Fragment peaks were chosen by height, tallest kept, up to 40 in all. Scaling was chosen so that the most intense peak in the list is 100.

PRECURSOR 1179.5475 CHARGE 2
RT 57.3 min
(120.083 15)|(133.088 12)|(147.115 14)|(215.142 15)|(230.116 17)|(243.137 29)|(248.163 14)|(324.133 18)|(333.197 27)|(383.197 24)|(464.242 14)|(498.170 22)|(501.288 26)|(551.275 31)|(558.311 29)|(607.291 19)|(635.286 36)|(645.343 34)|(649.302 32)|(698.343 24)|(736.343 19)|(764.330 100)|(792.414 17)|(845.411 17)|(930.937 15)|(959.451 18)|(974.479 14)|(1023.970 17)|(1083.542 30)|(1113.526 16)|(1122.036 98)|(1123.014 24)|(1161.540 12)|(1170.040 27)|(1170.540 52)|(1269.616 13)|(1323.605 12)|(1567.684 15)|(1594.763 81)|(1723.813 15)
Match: DPVEGHEPNNWGSFFSGPAWK
Confidence: high
Elemental formula: C109H144N28O32 | Bond coverage: 14 of 20 | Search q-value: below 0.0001
Annotation:
- immonium F, 120.083
- y1, 147.115
- internal EGH, 324.133
- y2, 333.197
- internal PVEG, 383.197
- y4, 501.288
- y5, 558.311
- a6, 607.291
- b6, 635.286
- y6, 645.343
- internal PVEGHE, 649.302
- b7, 764.330
- y7, 792.414
- y16^2, 930.937
- y17^2, 959.451
- y18^2, 1023.970
- y10, 1083.542
- y20-17^2, 1113.526
- y20^2, 1122.036
- p-18^2, 1170.540
- y11, 1269.616
- y14, 1594.763
- y15, 1723.813
Another precursor seems to contribute: QTLGFNEDESDFQFFSSETK (2+), giving b2 230.116, y2 248.163, y4 464.242, y5 551.275, y6 698.343, y7 845.411

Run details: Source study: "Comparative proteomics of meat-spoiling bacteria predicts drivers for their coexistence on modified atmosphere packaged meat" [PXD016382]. Conditions of this sample: material: bacterial cells; medium: meat simulation medium; time: exponential growth phase. The sample was digested using trypsin. The mass spectrometer used was Q Exactive HF-X, with HCD as the fragmentation method.